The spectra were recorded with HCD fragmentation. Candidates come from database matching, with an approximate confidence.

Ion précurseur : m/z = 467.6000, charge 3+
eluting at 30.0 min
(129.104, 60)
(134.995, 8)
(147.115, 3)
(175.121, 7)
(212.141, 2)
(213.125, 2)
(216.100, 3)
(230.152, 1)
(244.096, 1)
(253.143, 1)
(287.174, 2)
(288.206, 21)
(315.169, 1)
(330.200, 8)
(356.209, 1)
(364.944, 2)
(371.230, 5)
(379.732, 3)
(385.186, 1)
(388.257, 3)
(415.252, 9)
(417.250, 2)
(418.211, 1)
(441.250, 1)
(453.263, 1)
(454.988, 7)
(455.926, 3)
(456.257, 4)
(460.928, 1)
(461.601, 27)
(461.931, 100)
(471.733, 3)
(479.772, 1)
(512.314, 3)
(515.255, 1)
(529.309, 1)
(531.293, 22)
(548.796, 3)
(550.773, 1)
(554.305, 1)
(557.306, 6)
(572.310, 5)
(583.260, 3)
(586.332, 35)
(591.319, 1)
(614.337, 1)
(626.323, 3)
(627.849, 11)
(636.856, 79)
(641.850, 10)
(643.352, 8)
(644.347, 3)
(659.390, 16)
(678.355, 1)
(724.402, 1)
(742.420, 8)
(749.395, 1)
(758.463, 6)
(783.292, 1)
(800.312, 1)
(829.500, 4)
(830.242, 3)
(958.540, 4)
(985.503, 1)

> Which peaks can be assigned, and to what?
ion	m/z
y1	175.121
b2-H2O	212.141
b2-NH3	213.125
internal TGG	216.100
b2	230.152
internal NE	244.096
b3	287.174
y2	288.206
internal TGGV	315.169
y5^2+	330.200
y6^2+	379.732
y7^2+	415.252
y3	417.250
p-H2O^3+	461.601
p-NH3^3+	461.931
y8^2+	479.772
y9^2+	529.309
y4	531.293
b11-NH3^2+	548.796
b6-H2O	554.305
b11^2+	557.306
b6	572.310
y11^2+	586.332
b7-NH3	626.323
y12-H2O^2+	627.849
y12^2+	636.856
b7	643.352
y5	659.390
b8-H2O	724.402
b8	742.420
y6	758.463
y7	829.500
y8	958.540

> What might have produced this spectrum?
#1 KTGGVEAVKNELR: confident

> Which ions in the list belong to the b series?
b2, b3, b6, b7, b8 and b11.

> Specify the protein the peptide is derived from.
Actin nucleation-promoting factor WASL (WASL, O00401), residues 261 to 273.

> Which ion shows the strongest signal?
Peak at m/z 461.931, assigned p-NH3^3+: the whole peptide after loss of ammonia.